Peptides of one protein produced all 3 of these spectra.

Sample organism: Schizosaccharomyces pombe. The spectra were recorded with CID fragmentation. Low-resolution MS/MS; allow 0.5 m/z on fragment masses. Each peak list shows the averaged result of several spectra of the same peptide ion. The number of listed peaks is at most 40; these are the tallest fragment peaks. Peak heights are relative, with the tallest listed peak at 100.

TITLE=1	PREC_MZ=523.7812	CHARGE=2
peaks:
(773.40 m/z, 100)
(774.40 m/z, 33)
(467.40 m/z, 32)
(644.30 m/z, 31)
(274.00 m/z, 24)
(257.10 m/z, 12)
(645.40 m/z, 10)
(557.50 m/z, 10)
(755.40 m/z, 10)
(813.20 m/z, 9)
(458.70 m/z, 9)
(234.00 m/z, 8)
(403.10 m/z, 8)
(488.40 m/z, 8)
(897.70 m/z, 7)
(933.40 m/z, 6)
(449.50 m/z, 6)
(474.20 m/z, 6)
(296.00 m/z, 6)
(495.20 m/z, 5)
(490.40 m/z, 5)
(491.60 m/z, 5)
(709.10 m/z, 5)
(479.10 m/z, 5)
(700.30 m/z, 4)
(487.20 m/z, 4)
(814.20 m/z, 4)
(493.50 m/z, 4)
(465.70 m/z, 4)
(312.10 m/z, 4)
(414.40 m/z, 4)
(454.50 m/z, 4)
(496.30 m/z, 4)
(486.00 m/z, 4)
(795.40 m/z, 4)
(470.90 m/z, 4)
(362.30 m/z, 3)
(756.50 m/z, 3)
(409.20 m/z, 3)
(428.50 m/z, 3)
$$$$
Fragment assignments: 773.40 y7 | 774.40 y7 M+1 | 467.40 y8++ | 644.30 y6 | 274.00 b2 | 645.40 y6 M+1 | 557.50 y5 | 755.40 y7-H2O | 813.20 b7 | 458.70 y8-H2O++ or y8-NH3++ | 234.00 y2 | 403.10 b3 | 933.40 y8 | 700.30 b6 | 814.20 b7 M+1 | 795.40 b7-H2O | 756.50 y7-H2O M+1
Sequences that fit:
1) LC[Carbamidomethyl]ESPLISK (0.99)

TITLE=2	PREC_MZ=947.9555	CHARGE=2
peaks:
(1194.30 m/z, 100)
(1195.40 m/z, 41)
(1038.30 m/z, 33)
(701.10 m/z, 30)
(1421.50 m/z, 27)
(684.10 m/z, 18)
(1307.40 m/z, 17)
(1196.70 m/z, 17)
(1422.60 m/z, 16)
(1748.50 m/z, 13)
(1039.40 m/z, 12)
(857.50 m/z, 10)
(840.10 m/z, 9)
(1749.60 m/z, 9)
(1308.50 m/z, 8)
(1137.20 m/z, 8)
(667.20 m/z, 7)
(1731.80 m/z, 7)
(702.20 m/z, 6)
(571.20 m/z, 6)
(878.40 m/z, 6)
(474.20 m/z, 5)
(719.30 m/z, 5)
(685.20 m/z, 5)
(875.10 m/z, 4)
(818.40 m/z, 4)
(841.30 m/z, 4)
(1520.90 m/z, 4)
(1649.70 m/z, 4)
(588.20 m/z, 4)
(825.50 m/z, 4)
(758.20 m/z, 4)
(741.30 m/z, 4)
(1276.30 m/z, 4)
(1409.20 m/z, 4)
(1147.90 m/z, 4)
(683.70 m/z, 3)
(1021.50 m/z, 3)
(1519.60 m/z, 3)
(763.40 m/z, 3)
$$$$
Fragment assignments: 1194.30 y10 | 1195.40 y10 M+1 | 1038.30 y8 | 701.10 b6 | 1421.50 y12 | 684.10 b6-NH3 | 1307.40 y11 | 1422.60 y12 M+1 | 1748.50 b15 | 1039.40 y8 M+1 | 857.50 b8 | 840.10 b8-NH3 | 1749.60 b15 M+1 | 1308.50 y11 M+1 | 1137.20 y9 | 702.20 b6 M+1 | 571.20 b5-NH3 | 878.40 y7 | 474.20 b4 | 685.20 b6-NH3 M+1 | 1649.70 b14 | 588.20 b5 | 758.20 b7 | 741.30 b7-NH3 | 1519.60 b13-NH3 | 763.40 y6
Sequences that fit:
1) MENVNIGVC[Carbamidomethyl]DFEQLVK (0.99)

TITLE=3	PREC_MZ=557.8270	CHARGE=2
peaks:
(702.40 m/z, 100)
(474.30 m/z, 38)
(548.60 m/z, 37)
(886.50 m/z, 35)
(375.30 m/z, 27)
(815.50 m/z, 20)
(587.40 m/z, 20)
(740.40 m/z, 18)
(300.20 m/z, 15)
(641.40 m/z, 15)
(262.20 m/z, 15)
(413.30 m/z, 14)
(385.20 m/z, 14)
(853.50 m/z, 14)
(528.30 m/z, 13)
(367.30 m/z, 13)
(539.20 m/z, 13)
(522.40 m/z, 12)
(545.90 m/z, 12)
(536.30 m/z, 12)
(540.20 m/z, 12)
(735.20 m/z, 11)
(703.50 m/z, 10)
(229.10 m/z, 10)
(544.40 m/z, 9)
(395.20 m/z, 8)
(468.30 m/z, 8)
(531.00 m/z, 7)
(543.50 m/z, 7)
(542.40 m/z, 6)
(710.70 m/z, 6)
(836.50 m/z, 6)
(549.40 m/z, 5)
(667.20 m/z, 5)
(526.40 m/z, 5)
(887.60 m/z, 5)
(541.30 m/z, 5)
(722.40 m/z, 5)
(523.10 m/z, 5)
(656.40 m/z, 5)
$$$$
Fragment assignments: 702.40 y6 | 474.30 y4 | 548.60 p-H2O++ | 886.50 y8 | 375.30 y3 | 815.50 y7 | 587.40 y5 | 740.40 b7 | 300.20 b3 | 641.40 b6 | 262.20 y2 | 413.30 b4 | 385.20 a4 | 853.50 b8 | 528.30 b5 | 703.50 y6 M+1 | 229.10 b2 | 395.20 b4-H2O | 836.50 b8-NH3 | 887.60 y8 M+1 | 722.40 b7-H2O
Sequences that fit:
1) LDAIDIVISR (0.99)

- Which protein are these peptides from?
  Bifunctional purine biosynthetic protein ADE1 (ade1, P20772).

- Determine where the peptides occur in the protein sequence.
  LCESPLISK (22-30), MENVNIGVCDFEQLVK (49-64), LDAIDIVISR (324-333).

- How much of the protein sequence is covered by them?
  4% (35 of 788 residues).